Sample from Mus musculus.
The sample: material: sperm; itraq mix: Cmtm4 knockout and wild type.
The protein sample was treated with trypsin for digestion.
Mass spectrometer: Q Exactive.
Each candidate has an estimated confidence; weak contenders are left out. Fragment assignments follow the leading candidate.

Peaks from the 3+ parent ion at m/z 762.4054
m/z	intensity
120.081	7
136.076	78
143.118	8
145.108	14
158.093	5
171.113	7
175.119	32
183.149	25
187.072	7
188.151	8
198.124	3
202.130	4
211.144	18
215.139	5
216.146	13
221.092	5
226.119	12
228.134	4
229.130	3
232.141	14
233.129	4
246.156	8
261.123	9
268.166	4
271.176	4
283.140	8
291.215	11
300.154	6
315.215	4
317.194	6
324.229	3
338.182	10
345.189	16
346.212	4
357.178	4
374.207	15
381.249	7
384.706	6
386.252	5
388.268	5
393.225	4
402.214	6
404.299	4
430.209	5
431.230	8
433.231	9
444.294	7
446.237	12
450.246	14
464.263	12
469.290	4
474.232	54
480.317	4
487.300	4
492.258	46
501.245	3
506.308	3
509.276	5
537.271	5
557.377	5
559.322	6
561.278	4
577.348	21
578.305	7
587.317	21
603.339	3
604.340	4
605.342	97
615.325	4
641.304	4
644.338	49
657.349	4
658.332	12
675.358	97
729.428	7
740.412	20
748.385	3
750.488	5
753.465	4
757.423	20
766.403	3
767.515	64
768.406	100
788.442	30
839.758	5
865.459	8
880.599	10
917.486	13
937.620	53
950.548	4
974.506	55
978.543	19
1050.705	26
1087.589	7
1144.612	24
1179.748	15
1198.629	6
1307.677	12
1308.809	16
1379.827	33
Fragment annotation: 768.406 b5+; 675.358 y6+; 605.342 b4+; 136.076 immonium Y; 974.506 y9+; 492.258 b3+; 175.119 y1+; 788.442 y7+; 183.149 internal PL-CO; 1144.612 y11+; 577.348 a4+; 740.412 a5+; 978.543 b7+; 211.144 internal PL; 374.207 internal PYL; 232.141 b1+; 450.246 y4+; 145.108 cleaved tag; 917.486 y8+; 658.332 y6-NH3+; 226.119 internal PQ; 464.263 a3+; 1307.677 y12+; 338.182 y6++; 261.123 internal PY; 283.140 internal PQG; 865.459 b6+; 246.156 y2+; 431.230 internal PLYG; 143.118 internal GL-CO; 578.305 y5+; 120.081 immonium F; 171.113 internal GL; 1087.589 y10+; 187.072 internal GE; 300.154 internal LGE; 1198.629 b9+; 430.209 internal PQGF; 158.093 y1-NH3+; 221.092 internal YG; 537.271 internal PYLY; 950.548 a7+; 561.278 y5-NH3+; 393.225 y3+; 233.129 internal PY-CO; 357.178 internal GLGE; 228.134 internal GLG; 229.130 y2-NH3+; 501.245 internal PQGFA; 198.124 internal PQ-CO
Candidates, best first:
  [iTRAQ4plex]-SPYLYPLYGLGELPQGFAR | high
Modifications: an iTRAQ 4-plex tag on the N-terminus; Theoretical neutral mass: 2284.2014 Da; Precursor mass error: -3.1 ppm; Matched intensity: 62%; Residues the ladder does not order: P2-Y3